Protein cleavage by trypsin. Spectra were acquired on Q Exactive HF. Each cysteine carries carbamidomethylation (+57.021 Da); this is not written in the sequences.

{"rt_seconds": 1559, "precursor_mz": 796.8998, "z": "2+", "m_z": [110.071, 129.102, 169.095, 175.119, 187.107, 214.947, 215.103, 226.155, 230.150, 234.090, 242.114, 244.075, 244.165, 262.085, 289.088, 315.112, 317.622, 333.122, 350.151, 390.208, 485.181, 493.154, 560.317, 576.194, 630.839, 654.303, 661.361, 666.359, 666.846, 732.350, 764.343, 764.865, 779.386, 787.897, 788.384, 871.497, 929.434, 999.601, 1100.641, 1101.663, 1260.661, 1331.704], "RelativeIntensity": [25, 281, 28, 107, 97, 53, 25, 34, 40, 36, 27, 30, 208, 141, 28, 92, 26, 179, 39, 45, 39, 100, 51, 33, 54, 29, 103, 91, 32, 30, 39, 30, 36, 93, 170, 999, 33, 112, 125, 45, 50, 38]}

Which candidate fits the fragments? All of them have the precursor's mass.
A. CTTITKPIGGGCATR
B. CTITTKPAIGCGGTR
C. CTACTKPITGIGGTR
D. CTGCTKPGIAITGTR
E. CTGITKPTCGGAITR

CTACTKPITGIGGTR, listed as C. How many b and y ions does each candidate match? 4 for A, 5 for B, 14 for C, 4 for D and 4 for E.

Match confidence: 99%
Marked peaks:
* 871.497 = y9
* 333.122 = b3
* 788.384 = precursor-NH3^2+
* 262.085 = b2
* 1100.641 = y11
* 999.601 = y10
* 175.119 = y1
* 661.361 = y7
* 493.154 = b4
* 787.897 = precursor-H2O^2+
* 315.112 = b3-H2O
* 666.359 = y13^2+
* 630.839 = y12^2+
* 560.317 = y6
* 1260.661 = y12
* 390.208 = y4
* 230.150 = int(TK)
* 1331.704 = y13
* 234.090 = a2
* 226.155 = int(KP)
* 576.194 = b5-H2O
* 244.075 = b2-H2O